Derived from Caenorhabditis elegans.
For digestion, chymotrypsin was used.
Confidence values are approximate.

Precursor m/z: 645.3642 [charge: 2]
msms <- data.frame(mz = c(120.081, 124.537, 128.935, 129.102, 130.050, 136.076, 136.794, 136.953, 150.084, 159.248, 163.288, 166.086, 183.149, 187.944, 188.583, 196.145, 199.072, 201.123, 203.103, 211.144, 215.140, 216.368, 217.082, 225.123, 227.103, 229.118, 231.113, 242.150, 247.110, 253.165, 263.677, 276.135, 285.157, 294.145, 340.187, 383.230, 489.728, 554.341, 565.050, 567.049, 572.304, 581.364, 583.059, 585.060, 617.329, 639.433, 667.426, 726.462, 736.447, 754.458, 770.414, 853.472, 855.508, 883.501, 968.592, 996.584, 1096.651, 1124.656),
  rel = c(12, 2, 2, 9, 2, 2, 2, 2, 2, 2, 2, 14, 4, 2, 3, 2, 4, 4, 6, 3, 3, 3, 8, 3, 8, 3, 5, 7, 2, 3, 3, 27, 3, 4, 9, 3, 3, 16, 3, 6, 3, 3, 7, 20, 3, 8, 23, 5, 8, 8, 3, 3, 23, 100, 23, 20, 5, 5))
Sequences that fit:
1. IRNGLISEIQF, probability 50%
2. LRNGLISELQF, probability 50%
The I/L forms fit the peaks equally well.
Precursor neutral mass: 1288.714 Da
Ions assigned for the first candidate:
b(8)+	883.501
y(2)-H2O+	276.135
b(6)+	667.426
a(8)+	855.508
a(9)+	968.592
b(9)+	996.584
b(5)+	554.341
y(1)+	166.086
imm(F)	120.081
b(7)+	754.458
internal SE	217.082
a(6)+	639.433
b(7)-H2O+	736.447
internal IQ	242.150
a(7)+	726.462
internal IS	201.123
internal SE-H2O	199.072
y(2)+	294.145
b(2)-NH3+	253.165
internal NGL	285.157